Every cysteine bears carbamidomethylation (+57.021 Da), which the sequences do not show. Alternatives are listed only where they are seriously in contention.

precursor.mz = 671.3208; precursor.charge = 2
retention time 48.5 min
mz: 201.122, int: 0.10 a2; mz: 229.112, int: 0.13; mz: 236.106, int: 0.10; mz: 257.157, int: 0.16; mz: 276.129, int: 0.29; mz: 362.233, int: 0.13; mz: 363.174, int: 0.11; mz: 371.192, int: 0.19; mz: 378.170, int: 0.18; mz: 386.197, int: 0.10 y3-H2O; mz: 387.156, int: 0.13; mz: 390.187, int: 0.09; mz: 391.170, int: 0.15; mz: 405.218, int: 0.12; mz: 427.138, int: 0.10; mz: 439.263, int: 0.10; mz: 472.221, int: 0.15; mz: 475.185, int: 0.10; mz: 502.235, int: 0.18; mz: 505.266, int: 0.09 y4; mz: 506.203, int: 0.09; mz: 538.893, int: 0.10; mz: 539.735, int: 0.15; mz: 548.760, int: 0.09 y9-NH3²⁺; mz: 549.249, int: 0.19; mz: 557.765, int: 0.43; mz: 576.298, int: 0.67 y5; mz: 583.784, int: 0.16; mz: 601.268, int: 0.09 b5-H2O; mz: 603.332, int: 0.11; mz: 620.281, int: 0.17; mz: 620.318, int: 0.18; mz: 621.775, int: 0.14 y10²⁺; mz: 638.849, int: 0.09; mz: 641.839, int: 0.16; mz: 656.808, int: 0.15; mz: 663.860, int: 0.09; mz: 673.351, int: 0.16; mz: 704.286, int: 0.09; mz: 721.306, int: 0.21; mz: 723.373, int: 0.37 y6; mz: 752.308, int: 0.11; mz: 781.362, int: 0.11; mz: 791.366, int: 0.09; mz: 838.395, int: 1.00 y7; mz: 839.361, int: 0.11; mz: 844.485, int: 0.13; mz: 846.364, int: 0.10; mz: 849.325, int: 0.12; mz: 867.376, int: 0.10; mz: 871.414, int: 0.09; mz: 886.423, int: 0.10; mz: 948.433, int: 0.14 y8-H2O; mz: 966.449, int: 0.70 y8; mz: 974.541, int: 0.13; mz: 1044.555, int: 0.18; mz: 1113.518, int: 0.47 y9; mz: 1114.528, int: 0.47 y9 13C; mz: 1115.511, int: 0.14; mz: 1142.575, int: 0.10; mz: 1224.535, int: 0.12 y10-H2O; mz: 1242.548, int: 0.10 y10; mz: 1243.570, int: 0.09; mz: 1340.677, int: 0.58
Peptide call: VEFQDFATEQK
Estimated confidence: confident, 99%
Modifications: none
Formula: C60H88N14O21
Precursor error: +1.6 ppm
Backbone bonds with an ion: 7 of 10
Protein's organism: Flavobacterium johnsoniae
Precursor neutral mass: 1340.627 Da
Peptide ends: one end was not made by the enzyme
Stretches of unproven order: T8-K11

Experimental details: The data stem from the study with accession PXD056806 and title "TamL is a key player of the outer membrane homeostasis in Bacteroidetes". Organism: Flavobacterium johnsoniae. Sample details: medium: CYE medium. The proteins had been digested by trypsin. Mass spectrometer used: timsTOF Pro.